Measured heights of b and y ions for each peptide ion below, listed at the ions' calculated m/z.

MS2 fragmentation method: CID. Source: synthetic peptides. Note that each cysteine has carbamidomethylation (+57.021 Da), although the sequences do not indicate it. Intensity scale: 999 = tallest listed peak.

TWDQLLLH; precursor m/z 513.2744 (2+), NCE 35
156.077 30 y1
269.161 80 y2
288.134 430 b2
382.245 150 y3
403.161 80 b3
462.751 70 y7++
495.329 270 y4
531.220 30 b4
623.388 90 y5
644.304 50 b5
738.414 999 y6
757.388 30 b6
870.472 30 b7
924.494 10 y7

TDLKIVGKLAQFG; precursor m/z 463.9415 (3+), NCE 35
217.082 80 b2
223.108 310 y2
330.166 30 b3
335.710 70 b6++
351.166 60 y3
360.706 10 y7++
410.240 30 y8++
422.203 20 y4
428.269 40 b8++
484.811 30 b9++
520.329 170 b10++
530.829 30 y10++
535.287 20 y5
571.345 90 b5
584.358 999 b11++
587.371 240 y11++
644.885 110 y12++
657.893 260 b12++
670.413 160 b6
720.404 100 y7
727.435 50 b7
855.530 10 b8

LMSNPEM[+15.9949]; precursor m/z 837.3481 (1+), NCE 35
295.096 20 y2
392.149 999 y3
446.207 60 b4
506.192 150 y4
543.260 50 b5
593.224 170 y5
672.302 470 b6
724.264 80 y6

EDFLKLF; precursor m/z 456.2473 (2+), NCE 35
166.086 304 y1
245.077 43 b2
279.170 195 y2
334.213 98 y5++
373.708 217 b6++
391.726 11 y6++
392.145 33 b3
407.265 999 y3
505.229 11 b4
520.349 119 y4
633.324 11 b5
667.418 87 y5
746.408 87 b6

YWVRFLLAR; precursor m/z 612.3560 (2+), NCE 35
175.119 182 y1
246.156 54 y2
310.200 18 y5++
350.150 381 b2
359.240 272 y3
388.250 91 y6++
433.240 145 b6++
437.785 218 y7++
449.218 54 b3
472.324 164 y4
525.300 109 b8++
530.824 127 y8++
605.319 272 b4
619.393 418 y5
752.388 54 b5
775.494 18 y6
865.472 291 b6
874.562 36 y7
978.556 400 b7
1049.593 999 b8